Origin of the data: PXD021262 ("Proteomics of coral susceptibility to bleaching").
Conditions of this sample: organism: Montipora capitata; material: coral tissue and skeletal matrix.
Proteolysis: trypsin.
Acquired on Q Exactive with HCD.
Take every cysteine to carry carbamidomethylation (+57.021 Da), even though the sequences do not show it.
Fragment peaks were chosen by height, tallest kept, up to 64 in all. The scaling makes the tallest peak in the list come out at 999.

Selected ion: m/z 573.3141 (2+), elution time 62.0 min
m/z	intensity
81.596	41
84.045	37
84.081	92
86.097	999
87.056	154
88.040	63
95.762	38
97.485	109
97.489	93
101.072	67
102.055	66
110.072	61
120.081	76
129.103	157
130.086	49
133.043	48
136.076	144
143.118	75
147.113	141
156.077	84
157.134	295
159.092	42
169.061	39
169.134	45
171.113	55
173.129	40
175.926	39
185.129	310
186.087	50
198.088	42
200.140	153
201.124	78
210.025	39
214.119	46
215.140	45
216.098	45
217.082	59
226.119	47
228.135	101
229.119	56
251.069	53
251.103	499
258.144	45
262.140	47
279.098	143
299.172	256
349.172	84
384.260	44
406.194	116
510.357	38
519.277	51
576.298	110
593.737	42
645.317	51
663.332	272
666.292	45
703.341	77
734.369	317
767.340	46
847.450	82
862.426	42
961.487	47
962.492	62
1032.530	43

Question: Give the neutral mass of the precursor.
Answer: 1144.614 Da, which is the difference m/z − 1.00728 multiplied by 2.

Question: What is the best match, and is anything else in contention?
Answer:
* IANLASGLGSDK (prob. 99%)

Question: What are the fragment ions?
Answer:
immonium L/I	86.097
y(8)	734.369
b(2)	185.129
a(2)	157.134
y(7)	663.332
b(3)	299.172
y(1)-H2O	129.103
immonium N	87.056
NL-CO internal	200.140
y(1)	147.113
y(4)	406.194
y(6)	576.298
NL internal	228.135
immonium K-NH3	84.081
y(3)	349.172
y(9)	847.450
GL-CO internal	143.118
immonium D	88.040
GL internal	171.113
y(7)-H2O	645.317
y(5)	519.277
AN internal	186.087
y(1)-NH3	130.086
y(10)	961.487
y(2)	262.140
SGL internal	258.144
ASG internal	216.098
y(11)	1032.530
ASG-H2O internal	198.088

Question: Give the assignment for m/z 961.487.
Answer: Peak at m/z 961.487, assigned y(10): the last 10 residues (NLASGLGSDK), charge 1+.

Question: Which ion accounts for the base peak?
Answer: The ion observed at m/z 86.097 is immonium L/I. It represents the immonium ion of leucine or isoleucine.

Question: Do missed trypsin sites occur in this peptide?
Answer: No, none.